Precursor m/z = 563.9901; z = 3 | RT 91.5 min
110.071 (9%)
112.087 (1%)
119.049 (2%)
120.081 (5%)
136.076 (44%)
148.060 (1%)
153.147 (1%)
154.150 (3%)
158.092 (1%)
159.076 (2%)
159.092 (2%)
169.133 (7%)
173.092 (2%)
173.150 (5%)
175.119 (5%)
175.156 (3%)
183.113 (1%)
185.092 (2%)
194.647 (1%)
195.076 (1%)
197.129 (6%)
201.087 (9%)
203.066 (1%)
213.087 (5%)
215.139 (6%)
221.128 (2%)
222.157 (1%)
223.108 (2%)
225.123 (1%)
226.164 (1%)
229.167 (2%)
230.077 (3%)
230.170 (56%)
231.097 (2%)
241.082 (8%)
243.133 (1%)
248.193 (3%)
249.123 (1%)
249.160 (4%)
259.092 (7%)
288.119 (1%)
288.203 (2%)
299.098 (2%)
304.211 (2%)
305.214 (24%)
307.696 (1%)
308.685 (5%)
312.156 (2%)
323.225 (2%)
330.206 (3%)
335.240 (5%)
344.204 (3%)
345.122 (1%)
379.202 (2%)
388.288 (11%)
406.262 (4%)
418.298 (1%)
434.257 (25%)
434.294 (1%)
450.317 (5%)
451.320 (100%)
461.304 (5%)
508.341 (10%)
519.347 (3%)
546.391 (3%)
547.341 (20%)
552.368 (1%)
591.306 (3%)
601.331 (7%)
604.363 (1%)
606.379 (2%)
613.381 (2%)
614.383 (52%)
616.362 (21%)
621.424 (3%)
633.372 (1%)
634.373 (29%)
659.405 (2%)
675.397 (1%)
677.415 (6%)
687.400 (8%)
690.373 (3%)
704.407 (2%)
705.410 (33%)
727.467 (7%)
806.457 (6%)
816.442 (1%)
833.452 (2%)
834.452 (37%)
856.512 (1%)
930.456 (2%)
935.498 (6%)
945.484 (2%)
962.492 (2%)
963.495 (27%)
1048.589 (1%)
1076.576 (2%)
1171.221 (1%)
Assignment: [+304.2071]-ELSAEELYK[+304.2071]
Conf.: very high
Competing matches: none found
Elemental formula: C64[13C]14H126N12[15N]4O24
Theoretical neutral mass: 1688.9482 Da
Explained intensity: 68%
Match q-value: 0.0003
Protein's organism: Homo sapiens
Neutral mass: 1688.948 Da
Annotated peaks:
136.08: immonium Y
159.08: int SA
173.09: int AE-CO
201.09: int AE
215.14: int EL-CO
225.12: int EL-H2O
226.16: y1^2+
231.10: int EE-CO
241.08: int EE-H2O
243.13: int EL
259.09: int EE
288.12: int SAE
305.21: cleaved tag
307.70: y2^2+
406.26: a1
434.26: b1
434.29: y1-NH3
451.32: y1
519.35: a2
547.34: b2
606.38: a3
614.38: y2
616.36: b3-H2O
634.37: b3
677.42: a4
687.40: b4-H2O
705.41: b4
727.47: y3
806.46: a5
816.44: b5-H2O
834.45: b5
856.51: y4
935.50: a6
945.48: b6-H2O
963.50: b6
1048.59: a7
1076.58: b7

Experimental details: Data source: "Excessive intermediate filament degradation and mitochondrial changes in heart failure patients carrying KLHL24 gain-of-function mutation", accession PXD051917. The sample is from Homo sapiens. Digestion of the proteins employed trypsin. The spectra come from Orbitrap Exploris 480, and fragmentation was by HCD.